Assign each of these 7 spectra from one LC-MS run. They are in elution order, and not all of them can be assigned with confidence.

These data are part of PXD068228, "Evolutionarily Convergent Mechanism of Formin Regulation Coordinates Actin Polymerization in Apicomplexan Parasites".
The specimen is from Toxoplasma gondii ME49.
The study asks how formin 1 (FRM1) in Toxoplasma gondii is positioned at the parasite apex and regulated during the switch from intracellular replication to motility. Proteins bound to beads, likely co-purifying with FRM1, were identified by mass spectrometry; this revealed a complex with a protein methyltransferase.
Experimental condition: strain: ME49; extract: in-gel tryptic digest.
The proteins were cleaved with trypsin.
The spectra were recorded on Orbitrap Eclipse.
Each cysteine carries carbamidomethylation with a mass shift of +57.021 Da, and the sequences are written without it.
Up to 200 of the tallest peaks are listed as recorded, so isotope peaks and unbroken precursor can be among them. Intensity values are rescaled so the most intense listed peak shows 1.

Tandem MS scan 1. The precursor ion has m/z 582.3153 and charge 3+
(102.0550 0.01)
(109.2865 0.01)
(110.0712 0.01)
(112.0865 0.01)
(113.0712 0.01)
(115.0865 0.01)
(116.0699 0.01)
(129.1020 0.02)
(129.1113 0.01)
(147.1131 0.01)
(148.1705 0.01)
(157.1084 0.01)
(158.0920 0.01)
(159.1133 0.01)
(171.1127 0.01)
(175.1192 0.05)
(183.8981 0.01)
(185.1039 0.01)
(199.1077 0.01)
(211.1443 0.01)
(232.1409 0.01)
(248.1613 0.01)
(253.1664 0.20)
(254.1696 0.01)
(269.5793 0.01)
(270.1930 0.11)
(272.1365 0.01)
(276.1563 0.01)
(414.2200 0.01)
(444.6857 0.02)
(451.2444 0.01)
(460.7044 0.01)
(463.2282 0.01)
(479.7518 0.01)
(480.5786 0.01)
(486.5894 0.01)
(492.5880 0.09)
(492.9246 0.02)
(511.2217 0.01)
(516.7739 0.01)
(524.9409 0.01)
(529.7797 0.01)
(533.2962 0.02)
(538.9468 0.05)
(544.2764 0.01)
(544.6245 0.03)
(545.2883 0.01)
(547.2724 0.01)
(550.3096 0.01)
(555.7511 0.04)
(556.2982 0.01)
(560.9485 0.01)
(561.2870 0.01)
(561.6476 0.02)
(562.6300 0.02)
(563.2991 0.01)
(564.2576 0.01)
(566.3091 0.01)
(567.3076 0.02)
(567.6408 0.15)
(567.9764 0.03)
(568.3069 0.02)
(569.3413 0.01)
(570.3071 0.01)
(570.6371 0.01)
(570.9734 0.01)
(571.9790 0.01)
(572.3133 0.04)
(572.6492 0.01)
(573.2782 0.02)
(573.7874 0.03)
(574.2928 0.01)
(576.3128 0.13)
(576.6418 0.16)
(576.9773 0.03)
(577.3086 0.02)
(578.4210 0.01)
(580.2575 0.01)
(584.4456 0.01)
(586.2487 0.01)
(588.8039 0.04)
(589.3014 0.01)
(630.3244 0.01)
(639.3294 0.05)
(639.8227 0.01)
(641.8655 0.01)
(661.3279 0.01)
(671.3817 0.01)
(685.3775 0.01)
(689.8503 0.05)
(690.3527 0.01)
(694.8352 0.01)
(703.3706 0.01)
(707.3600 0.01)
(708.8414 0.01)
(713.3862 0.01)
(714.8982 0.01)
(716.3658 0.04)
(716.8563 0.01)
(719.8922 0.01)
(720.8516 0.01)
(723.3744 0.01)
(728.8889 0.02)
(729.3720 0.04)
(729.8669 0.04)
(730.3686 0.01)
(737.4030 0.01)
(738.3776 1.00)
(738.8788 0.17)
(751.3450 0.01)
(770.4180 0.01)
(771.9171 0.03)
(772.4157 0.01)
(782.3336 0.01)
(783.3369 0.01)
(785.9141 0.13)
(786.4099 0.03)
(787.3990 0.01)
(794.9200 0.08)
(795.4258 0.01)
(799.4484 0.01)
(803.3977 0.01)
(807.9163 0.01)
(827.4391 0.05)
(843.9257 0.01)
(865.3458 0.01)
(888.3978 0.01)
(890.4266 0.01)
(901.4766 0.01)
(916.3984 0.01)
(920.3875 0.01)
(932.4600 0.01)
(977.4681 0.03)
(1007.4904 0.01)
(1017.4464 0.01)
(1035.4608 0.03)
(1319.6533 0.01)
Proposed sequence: LRPTTSGGGPTSK(+42.05)SSNR - 0.75
Peak identities: y1 at 175.12, y4 at 463.23, y10 2+ at 516.77, y11 2+ at 545.29, y12 2+ at 588.80, y13 2+ at 639.33, y14 2+ at 689.85, y15 2+ at 738.38, y15 3+ at 492.59, y16 3+ at 544.62, b2 at 270.19, b5 at 569.34, b8 at 770.42, b9 at 827.44, b9 2+ at 414.22, b13 2+ at 641.87, b14 2+ at 685.38, b15 2+ at 728.89, b16 2+ at 785.91, y1-H2O at 157.11, y1-NH3 at 158.09, y2-NH3 at 272.14, y6-NH3 at 703.37, y8-NH3 at 901.48, y8-NH3 2+ at 451.24, y9-NH3 2+ at 479.75, y13-H2O 2+ at 630.32, y15-H2O 2+ at 729.37, y16-NH3 2+ at 807.92, b2-NH3 at 253.17, b15-H2O 2+ at 719.89, a9 at 799.45, precursor-H2O 3+ at 576.31, precursor-NH3 3+ at 576.64, internal-PT-CO at 171.11, internal-PT at 199.11, Imm-R-NH3 at 112.09, b2-NH3 13C at 254.17, y15 3+ 13C at 492.92, precursor-NH3 3+ 13C at 576.98, precursor-NH3 3+ 13C2 at 577.31, y12 2+ 13C at 589.30, y14 2+ 13C at 690.35, y15-H2O 2+ 13C at 729.87, y15-H2O 2+ 13C2 at 730.37, y15 2+ 13C at 738.88, b16 2+ 13C at 786.41

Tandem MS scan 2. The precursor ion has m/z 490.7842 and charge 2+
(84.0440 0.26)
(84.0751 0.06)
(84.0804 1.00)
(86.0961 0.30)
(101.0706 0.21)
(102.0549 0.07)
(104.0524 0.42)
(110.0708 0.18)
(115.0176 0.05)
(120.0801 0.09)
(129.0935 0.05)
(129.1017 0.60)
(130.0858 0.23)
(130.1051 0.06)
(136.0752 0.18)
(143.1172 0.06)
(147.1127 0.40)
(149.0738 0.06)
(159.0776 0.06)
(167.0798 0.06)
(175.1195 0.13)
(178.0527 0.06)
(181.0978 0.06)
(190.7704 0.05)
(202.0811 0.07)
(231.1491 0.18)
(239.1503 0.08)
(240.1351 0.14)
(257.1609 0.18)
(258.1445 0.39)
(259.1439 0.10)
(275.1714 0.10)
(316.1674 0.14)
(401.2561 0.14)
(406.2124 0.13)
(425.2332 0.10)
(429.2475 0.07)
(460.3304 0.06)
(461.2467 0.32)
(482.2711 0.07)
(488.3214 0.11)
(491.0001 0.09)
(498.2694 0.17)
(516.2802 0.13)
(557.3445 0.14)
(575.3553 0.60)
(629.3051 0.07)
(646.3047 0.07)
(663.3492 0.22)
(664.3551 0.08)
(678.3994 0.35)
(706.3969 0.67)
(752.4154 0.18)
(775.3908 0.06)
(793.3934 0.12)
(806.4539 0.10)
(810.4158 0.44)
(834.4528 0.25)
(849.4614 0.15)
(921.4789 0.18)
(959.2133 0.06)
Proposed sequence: K(+42.05)FGLSMQK - 0.90
Elemental formula: C45H77N11O11S; Precursor error: +1.4 ppm; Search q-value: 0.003
Peak identities: y1 at 147.11, y2 at 275.17, y3 at 406.21, y6 at 663.35, y7 at 810.42, b4 at 488.32, b5 at 575.36, b6 at 706.40, b7 at 834.45, y1-H2O at 129.10, y1-NH3 at 130.09, y2-H2O at 257.16, y2-NH3 at 258.14, y7-NH3 at 793.39, b5-H2O at 557.34, a4 at 460.33, a6 at 678.40, a7 at 806.45, precursor-NH3 2+ at 482.27, Imm-Q-NH3 at 84.04, Imm-K-NH3 at 84.08, Imm-L/I at 86.10, Imm-Q at 101.07, Imm-M at 104.05, Imm-F at 120.08, y1-H2O 13C at 130.11, y6 13C at 664.36

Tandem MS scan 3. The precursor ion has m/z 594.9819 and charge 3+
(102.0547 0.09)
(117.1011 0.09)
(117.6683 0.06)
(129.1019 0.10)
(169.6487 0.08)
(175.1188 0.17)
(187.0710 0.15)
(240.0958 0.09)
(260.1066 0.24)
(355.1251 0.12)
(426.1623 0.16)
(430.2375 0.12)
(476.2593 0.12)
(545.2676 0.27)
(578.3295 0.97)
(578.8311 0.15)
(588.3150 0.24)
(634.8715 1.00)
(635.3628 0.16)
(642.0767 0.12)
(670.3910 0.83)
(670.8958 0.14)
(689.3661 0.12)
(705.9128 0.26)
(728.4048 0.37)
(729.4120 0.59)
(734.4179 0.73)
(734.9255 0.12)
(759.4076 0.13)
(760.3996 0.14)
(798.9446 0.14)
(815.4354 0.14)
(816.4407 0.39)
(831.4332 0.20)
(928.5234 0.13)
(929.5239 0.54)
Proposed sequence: EGEGAALGVSGK(+42.05)AVPGGER - 0.35
Peak identities: y1 at 175.12, y12 2+ at 578.33, y13 2+ at 634.87, y14 2+ at 670.39, y15 2+ at 705.91, y16 2+ at 734.42, y17 2+ at 798.94, b2 at 187.07, b4-H2O at 355.13, b5-H2O at 426.16, a1 at 102.05, y12 2+ 13C at 578.83, y14 2+ 13C at 670.90, y16 2+ 13C at 734.93

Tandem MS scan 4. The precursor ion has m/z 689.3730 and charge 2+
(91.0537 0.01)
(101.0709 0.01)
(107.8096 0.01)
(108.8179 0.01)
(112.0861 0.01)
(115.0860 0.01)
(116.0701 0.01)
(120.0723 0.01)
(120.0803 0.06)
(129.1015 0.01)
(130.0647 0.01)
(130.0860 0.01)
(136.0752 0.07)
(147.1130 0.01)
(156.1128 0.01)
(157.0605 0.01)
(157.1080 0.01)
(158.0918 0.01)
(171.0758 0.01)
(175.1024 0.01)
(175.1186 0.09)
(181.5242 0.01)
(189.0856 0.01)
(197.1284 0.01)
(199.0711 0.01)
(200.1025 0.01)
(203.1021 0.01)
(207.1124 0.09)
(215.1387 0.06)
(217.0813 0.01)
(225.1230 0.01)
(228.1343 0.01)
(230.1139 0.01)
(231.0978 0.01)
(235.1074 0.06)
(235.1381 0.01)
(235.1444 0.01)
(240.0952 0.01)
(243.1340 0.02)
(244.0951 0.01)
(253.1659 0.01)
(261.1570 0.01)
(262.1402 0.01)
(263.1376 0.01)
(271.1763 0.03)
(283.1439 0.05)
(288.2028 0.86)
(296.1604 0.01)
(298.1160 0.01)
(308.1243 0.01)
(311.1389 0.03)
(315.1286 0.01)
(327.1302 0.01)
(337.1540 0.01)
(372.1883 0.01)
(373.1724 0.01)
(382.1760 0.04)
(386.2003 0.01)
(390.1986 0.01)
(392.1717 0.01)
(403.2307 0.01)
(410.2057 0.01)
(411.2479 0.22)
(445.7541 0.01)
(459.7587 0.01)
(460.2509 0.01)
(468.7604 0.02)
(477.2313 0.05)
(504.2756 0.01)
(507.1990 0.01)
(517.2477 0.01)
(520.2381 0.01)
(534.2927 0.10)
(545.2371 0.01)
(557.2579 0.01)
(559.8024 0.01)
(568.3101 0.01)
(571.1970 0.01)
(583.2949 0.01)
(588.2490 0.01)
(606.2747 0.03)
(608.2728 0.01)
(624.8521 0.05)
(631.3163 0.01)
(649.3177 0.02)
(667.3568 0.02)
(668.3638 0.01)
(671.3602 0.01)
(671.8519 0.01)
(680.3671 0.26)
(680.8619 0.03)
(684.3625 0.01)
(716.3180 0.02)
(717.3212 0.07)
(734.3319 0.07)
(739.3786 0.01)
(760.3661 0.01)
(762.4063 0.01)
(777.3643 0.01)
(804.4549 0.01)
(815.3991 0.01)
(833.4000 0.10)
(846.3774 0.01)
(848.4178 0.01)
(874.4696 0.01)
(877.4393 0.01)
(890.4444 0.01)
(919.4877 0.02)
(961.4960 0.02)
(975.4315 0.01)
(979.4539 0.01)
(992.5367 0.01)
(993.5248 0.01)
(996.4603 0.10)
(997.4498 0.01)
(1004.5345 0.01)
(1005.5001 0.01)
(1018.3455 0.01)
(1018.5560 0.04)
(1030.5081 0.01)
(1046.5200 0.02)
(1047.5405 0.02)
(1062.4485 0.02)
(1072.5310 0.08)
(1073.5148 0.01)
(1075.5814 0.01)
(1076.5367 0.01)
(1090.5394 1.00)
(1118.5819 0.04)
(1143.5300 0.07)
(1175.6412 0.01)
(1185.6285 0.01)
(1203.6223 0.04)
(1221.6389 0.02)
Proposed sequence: EIAQDFK(+42.05)TDLR - 0.85
Elemental formula: C61H100N16O20; Precursor error: +1.1 ppm; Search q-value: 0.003
Peak identities: y1 at 175.12, y2 at 288.20, y3 at 403.23, y4 at 504.28, y6 2+ at 411.25, y7 2+ at 468.76, y9 2+ at 568.31, y10 2+ at 624.85, b2 at 243.13, b5 at 557.26, b7 at 874.47, b9 at 1090.54, b10 at 1203.62, y1-H2O at 157.11, y1-NH3 at 158.09, y2-NH3 at 271.18, y3-NH3 at 386.20, y6-NH3 at 804.45, y7-NH3 at 919.49, y7-H2O 2+ at 459.76, y7-NH3 2+ at 460.25, y8-NH3 at 1047.54, y9-NH3 at 1118.58, b2-H2O at 225.12, b3-H2O at 296.16, b9-H2O at 1072.53, b9-NH3 at 1073.51, a2 at 215.14, precursor-H2O 2+ at 680.37, internal-TD-CO at 189.09, internal-TD-H2O at 199.07, internal-AQ at 200.10, internal-TD at 217.08, internal-AQD at 315.13, internal-DFK(+42.05)T at 534.29, Imm-Q at 101.07, Imm-R-NH3 at 112.09, Imm-F at 120.08

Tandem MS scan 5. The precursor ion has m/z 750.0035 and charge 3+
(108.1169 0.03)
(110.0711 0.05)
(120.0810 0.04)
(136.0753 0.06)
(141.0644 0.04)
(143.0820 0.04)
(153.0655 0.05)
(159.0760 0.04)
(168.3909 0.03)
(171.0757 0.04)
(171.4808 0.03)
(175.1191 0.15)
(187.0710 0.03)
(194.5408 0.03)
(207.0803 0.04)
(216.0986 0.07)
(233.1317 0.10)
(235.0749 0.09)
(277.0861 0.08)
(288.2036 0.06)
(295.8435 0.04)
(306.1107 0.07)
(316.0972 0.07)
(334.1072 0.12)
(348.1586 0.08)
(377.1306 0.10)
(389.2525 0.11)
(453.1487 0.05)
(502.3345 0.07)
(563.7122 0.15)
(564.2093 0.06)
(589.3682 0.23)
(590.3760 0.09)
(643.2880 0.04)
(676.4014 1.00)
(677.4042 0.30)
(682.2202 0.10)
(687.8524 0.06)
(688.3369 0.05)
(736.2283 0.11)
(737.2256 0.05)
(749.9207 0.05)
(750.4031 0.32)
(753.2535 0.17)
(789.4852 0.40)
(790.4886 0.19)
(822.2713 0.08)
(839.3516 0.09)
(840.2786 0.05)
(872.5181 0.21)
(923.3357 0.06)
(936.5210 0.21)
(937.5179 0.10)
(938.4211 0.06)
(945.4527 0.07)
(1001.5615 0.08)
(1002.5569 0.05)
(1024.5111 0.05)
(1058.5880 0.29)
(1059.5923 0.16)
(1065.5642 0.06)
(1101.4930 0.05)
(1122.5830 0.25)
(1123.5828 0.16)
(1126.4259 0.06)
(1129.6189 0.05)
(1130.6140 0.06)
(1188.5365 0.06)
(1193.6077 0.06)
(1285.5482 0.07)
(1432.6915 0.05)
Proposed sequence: M(+31.99)SAMDNASTNAGEM(+15.99)ISSLTLR - 0.45; alternatively MSAM(+31.99)DNASTNAGEM(+15.99)ISSLTLR - 0.40
Too few site-determining ions to place the modification firmly.
Peak identities under the best match: y1 at 175.12, y2 at 288.20, y3 at 389.25, y4 at 502.33, y5 at 589.37, y6 at 676.40, y7 at 789.49, y8 at 936.52, y9 at 1065.56, y10 at 1122.58, y11 at 1193.61, b4 at 453.15, b6 at 682.22, b7 at 753.25, b8 at 840.28, b11 at 1126.43, y8-CH4SO at 872.52, y9-CH4SO at 1001.56, y10-CH4SO at 1058.59, y11-CH4SO at 1129.62, b7-NH3 at 736.23, b8-H2O at 822.27, b9-H2O at 923.34, internal-SA at 159.08, internal-GE at 187.07, internal-TN at 216.10, internal-EM(+15.99) at 277.09, internal-GEM(+15.99)-H2O at 316.10, internal-GEM(+15.99) at 334.11, internal-M(+15.99)IS at 348.16, y5 13C at 590.38, y6 13C at 677.40, b7-NH3 13C at 737.23, y7 13C at 790.49, y8 13C at 937.52, y9-CH4SO 13C at 1002.56, y10-CH4SO 13C at 1059.59, y10 13C at 1123.58, y11-CH4SO 13C at 1130.61

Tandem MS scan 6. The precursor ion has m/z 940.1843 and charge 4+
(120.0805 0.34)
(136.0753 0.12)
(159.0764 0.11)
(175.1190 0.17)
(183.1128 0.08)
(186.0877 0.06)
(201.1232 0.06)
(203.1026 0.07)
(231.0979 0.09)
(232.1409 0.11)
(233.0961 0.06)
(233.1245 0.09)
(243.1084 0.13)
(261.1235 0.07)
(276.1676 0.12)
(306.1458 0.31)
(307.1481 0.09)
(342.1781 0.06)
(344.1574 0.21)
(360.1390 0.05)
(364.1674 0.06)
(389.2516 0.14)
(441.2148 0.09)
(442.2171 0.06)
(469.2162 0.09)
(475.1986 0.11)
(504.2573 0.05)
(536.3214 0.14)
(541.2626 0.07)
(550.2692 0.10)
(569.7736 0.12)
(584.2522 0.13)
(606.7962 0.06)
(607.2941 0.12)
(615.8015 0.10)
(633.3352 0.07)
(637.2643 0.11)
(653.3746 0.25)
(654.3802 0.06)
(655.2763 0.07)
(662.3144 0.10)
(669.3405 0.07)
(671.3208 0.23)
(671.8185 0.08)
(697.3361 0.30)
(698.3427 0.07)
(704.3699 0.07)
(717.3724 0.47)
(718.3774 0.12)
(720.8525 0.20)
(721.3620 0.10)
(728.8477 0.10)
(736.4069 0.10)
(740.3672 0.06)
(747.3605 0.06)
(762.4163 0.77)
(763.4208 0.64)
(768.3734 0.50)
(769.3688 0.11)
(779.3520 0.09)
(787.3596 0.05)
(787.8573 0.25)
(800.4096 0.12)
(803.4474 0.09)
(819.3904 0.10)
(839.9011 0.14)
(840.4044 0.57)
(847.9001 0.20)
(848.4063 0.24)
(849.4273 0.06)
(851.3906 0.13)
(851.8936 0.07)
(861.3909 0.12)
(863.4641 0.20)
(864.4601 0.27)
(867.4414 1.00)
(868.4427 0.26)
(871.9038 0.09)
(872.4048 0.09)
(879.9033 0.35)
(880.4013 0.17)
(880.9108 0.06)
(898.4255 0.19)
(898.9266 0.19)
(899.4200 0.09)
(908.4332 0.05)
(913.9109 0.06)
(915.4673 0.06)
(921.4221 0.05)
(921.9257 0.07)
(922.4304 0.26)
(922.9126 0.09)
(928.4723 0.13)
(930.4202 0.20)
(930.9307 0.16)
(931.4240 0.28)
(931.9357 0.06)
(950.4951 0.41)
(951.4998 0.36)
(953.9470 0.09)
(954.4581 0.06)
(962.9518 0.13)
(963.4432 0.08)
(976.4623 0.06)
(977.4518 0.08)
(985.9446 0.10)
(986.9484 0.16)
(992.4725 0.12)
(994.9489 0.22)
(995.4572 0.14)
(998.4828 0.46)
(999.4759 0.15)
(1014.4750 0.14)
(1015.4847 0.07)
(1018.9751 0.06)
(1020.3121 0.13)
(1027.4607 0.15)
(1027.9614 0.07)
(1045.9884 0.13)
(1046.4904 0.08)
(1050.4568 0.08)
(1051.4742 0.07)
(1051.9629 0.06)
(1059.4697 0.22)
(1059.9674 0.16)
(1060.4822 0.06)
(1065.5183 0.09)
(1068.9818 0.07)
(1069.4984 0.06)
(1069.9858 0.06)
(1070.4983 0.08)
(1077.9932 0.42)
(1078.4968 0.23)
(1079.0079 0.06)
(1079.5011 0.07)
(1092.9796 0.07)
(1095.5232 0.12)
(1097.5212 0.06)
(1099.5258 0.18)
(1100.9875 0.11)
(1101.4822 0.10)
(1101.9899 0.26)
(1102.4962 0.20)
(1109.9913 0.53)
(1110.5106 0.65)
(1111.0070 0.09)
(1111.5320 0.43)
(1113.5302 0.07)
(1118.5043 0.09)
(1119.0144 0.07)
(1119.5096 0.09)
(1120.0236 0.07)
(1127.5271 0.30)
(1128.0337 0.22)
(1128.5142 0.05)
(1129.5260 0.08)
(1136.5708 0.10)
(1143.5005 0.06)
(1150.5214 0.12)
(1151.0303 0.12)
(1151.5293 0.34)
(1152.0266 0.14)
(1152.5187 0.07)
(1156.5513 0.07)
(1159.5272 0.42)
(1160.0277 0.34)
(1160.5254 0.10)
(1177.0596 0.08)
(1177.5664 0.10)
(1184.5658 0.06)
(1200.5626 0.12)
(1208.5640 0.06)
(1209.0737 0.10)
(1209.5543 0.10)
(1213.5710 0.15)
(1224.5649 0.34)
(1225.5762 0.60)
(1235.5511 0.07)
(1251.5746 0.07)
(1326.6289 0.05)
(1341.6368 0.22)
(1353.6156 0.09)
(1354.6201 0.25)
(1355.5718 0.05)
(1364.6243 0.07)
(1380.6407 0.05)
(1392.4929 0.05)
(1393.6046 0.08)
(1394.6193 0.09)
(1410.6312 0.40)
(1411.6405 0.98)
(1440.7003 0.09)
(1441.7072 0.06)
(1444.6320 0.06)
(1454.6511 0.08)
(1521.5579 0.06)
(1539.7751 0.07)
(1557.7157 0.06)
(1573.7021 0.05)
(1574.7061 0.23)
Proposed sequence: AM(+15.99)LHDIAVMTGGQVVTEETGGSLEDAHQM(+31.99)PQMLGR - 0.55; alternatively AM(+15.99)LHDIAVMTGGQVVTEETGGSLEDAHQMPQM(+31.99)LGR - 0.30
Too few site-determining ions to place the modification firmly.
Peak identities under the best match: y1 at 175.12, y2 at 232.14, y8 at 992.47, y9 at 1129.53, y10 at 1200.56, y12 at 1444.63, y13 at 1557.72, y15 2+ at 851.39, y16 2+ at 879.90, y17 2+ at 930.42, y18 2+ at 994.95, y19 2+ at 1059.47, y20 2+ at 1109.99, y21 2+ at 1159.53, y22 2+ at 1209.07, y26 2+ at 1380.64, y34 4+ at 922.43, b5 at 584.25, b6 at 697.34, b7 at 768.37, b8 at 867.44, b9 at 998.48, b10 at 1099.53, b10 2+ at 550.27, b11 at 1156.55, b12 at 1213.57, b12 2+ at 607.29, b13 at 1341.64, b13 2+ at 671.32, b14 at 1440.70, b14 2+ at 720.85, b15 at 1539.78, y17-H2O 2+ at 921.42, y18-H2O 2+ at 985.94, y19-H2O 2+ at 1050.46, y20-H2O 2+ at 1100.99, y21-H2O 2+ at 1150.52, b6-CH4SO at 633.34, b7-CH4SO at 704.37, b8-CH4SO at 803.45, b8-H2O at 849.43, b10-H2O 2+ at 541.26, b11-H2O 2+ at 569.77, b13-H2O 2+ at 662.31, a6 at 669.34, internal-GGQ at 243.11, internal-GGQV at 342.18, internal-TGGQ at 344.16, internal-TEE at 360.14, b13 2+ 13C at 671.82, b6 13C at 698.34, y15 2+ 13C at 851.89, b8 13C at 868.44, y16 2+ 13C at 880.40, y16 2+ 13C2 at 880.91, y17-H2O 2+ 13C at 921.93, y18 2+ 13C at 995.46, y19 2+ 13C at 1059.97, y20-H2O 2+ 13C at 1101.48, y20-H2O 2+ 13C2 at 1101.99, y20-H2O 2+ 13C3 at 1102.50, y21-H2O 2+ 13C at 1151.03, y21 2+ 13C at 1160.03, y21 2+ 13C2 at 1160.53, b14 13C at 1441.71

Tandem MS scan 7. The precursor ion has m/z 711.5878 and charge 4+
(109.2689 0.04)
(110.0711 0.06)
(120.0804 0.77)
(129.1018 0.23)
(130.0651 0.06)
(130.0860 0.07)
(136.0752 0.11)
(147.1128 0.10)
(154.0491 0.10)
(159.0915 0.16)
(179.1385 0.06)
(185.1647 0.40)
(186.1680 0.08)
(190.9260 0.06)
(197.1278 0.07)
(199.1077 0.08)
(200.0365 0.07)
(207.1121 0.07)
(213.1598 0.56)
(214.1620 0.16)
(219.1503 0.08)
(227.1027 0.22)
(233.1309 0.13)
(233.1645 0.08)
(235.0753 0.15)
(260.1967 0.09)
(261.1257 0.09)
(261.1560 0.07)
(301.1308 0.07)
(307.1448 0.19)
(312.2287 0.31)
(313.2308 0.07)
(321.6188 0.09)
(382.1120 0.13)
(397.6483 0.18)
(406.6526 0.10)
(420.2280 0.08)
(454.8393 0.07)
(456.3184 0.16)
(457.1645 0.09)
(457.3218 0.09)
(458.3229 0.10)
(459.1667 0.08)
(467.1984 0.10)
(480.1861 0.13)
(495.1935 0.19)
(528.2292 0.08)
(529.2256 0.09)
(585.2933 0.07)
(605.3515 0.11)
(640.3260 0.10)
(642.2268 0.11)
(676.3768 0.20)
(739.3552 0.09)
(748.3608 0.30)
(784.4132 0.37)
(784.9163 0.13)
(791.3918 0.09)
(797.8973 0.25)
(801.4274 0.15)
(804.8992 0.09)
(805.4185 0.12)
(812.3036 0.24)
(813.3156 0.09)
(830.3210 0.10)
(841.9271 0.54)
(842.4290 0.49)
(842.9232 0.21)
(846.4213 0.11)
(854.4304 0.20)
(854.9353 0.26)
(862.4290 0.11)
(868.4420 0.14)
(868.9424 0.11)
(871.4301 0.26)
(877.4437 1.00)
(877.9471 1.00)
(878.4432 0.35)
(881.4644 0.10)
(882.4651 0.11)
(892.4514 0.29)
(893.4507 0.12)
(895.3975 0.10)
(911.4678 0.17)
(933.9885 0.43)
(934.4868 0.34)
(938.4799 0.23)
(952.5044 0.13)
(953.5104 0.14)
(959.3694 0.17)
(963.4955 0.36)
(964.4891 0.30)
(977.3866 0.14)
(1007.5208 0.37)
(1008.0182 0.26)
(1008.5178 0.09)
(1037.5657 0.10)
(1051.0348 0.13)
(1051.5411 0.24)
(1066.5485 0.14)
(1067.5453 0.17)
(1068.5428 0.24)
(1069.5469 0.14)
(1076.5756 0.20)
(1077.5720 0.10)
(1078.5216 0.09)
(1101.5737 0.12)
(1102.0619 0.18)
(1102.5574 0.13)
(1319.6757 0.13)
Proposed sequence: SMM(+31.99)IM(+15.99)TSFIADTFDKIASEAGKLCK - 0.60; alternatively SM(+31.99)MIM(+15.99)TSFIADTFDKIASEAGKLCK - 0.25
Too few site-determining ions to place the modification firmly.
Peak identities under the best match: y1 at 147.11, y2 at 307.14, y3 at 420.23, y5 at 605.35, y6 at 676.38, y7 at 805.42, y8 at 892.45, y9 at 963.50, y10 at 1076.58, y12 at 1319.68, y14 2+ at 784.41, y15 2+ at 841.93, y16 2+ at 877.44, y16 3+ at 585.29, y17 2+ at 933.99, y18 2+ at 1007.52, y19 2+ at 1051.03, y20 2+ at 1101.57, b3 at 382.11, b4 at 495.19, b5 at 642.23, b7 at 830.32, b8 at 977.39, b23 3+ at 846.42, y1-H2O at 129.10, y1-NH3 at 130.09, y16-H2O 2+ at 868.44, b7-H2O at 812.30, b8-H2O at 959.37, a4 at 467.20, internal-IM(+15.99)-CO at 233.13, internal-IM(+15.99) at 261.13, Imm-F at 120.08, y14 2+ 13C at 784.92, y15 2+ 13C at 842.43, y15 2+ 13C2 at 842.92, y16-H2O 2+ 13C at 868.94, y16 2+ 13C at 877.95, y16 2+ 13C2 at 878.44, y8 13C at 893.45, y17 2+ 13C at 934.49, y18 2+ 13C at 1008.02, y18 2+ 13C2 at 1008.52, y19 2+ 13C at 1051.54, y10 13C at 1077.57